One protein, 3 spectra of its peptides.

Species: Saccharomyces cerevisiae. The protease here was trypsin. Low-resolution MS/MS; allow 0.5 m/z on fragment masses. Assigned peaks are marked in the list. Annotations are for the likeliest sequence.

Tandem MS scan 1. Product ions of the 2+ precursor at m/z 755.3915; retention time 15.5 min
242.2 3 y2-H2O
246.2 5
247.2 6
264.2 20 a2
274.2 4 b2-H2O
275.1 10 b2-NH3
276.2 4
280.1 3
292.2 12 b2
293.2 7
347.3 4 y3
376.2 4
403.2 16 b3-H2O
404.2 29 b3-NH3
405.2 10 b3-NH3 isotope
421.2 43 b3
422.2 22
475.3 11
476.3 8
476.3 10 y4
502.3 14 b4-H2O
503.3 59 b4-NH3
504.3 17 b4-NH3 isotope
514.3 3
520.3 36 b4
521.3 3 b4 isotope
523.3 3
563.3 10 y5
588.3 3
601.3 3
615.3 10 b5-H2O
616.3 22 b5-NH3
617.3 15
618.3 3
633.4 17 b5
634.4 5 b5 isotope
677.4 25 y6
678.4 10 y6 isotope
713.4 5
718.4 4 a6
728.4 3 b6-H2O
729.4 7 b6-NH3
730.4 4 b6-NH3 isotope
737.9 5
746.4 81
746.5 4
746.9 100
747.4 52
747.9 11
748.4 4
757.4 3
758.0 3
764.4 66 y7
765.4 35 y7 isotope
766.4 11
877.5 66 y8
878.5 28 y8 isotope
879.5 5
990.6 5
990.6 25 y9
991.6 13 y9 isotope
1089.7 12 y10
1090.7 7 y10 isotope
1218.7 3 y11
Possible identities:
- QYEVLISNSESIK (99%)

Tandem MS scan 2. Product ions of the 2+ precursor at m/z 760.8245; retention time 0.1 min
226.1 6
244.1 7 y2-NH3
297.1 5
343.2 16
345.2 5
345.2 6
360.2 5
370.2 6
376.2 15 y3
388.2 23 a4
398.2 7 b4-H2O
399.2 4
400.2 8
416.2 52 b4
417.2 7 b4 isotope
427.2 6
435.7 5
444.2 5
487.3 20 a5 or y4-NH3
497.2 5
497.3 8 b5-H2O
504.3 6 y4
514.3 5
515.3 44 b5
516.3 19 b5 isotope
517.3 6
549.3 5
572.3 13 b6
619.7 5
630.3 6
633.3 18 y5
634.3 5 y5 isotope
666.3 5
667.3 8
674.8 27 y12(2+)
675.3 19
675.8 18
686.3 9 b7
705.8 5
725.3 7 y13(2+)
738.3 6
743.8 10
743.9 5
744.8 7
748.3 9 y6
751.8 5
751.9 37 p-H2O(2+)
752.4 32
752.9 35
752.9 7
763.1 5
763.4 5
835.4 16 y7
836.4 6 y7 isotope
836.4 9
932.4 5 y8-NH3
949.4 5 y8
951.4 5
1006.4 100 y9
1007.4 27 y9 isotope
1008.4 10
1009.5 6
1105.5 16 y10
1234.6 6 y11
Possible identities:
- ATNEVGNSDEQDNK (99%)

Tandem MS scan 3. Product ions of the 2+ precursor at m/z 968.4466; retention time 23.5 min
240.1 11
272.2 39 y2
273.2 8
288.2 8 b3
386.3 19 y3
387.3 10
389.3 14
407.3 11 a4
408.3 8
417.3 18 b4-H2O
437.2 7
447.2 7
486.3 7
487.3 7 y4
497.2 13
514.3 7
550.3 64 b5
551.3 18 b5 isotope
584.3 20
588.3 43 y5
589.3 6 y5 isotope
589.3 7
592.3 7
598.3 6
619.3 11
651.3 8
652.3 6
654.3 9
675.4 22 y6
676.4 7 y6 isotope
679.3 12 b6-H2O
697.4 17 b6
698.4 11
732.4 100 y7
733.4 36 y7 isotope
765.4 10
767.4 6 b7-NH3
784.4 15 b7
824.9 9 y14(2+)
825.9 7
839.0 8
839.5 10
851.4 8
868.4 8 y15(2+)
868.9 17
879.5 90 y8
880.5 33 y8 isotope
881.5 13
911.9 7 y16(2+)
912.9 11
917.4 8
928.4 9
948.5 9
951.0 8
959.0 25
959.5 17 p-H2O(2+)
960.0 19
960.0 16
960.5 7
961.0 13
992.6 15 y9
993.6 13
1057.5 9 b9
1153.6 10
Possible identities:
- LSSFDFSC(+57.02)IFGSTTNPR (99%)

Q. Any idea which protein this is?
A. Protein MON2 (MON2, P48563).